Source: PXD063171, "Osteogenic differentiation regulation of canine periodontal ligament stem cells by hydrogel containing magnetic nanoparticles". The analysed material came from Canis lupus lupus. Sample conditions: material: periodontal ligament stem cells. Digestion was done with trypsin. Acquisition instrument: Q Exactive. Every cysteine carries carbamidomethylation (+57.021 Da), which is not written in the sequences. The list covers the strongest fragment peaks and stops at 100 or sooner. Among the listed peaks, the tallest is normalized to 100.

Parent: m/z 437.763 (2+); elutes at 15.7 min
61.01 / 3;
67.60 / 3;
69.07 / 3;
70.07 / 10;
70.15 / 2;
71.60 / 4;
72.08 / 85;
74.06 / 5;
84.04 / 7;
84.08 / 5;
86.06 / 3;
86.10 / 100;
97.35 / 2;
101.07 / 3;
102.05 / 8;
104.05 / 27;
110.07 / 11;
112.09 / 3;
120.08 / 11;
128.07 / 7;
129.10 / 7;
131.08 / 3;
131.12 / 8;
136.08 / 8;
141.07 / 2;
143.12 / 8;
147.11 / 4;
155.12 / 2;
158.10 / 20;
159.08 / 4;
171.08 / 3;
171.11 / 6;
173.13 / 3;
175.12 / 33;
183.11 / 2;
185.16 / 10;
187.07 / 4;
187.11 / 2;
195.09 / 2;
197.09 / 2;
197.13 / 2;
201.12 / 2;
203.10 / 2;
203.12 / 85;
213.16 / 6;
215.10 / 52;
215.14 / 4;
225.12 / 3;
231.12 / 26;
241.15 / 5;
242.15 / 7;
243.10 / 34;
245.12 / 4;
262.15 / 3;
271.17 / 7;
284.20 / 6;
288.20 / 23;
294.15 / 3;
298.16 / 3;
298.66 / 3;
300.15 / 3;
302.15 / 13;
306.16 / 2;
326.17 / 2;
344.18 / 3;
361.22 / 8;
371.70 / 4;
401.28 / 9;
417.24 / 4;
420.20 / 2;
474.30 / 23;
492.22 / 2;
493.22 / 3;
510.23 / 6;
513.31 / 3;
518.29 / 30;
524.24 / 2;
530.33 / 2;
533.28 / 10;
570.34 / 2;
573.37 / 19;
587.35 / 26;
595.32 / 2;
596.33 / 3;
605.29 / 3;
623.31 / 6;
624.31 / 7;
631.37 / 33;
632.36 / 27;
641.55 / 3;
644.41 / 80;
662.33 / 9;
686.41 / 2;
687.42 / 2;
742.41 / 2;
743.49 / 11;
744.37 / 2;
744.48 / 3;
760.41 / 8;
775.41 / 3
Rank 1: MVAVLVSR (0.99)
Formula: C38H71N11O10S; Calculated mass: 873.5106 Da; Bonds covered: 6 of 7; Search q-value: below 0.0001; Protein match: Protein YIPF3 (YIPF3, A0A8C0N2S9); Organism: Canis lupus; Precursor neutral mass: 873.511 Da
Peak annotations: 175.12 is y1, 262.15 is y2, 361.22 is y3, 474.30 is y4, 573.37 is y5, 644.41 is y6, 231.12 is b2, 302.15 is b3, 245.12 is y2-NH3, 203.12 is a2, 143.12 is internal-VA-CO, 171.11 is internal-VA, 185.16 is internal-VL-CO, 187.11 is internal-VS, 213.16 is internal-VL, 284.20 is internal-AVL, 72.08 is imm(V), 86.10 is imm(L/I), 104.05 is imm(M), 112.09 is imm(R-NH3)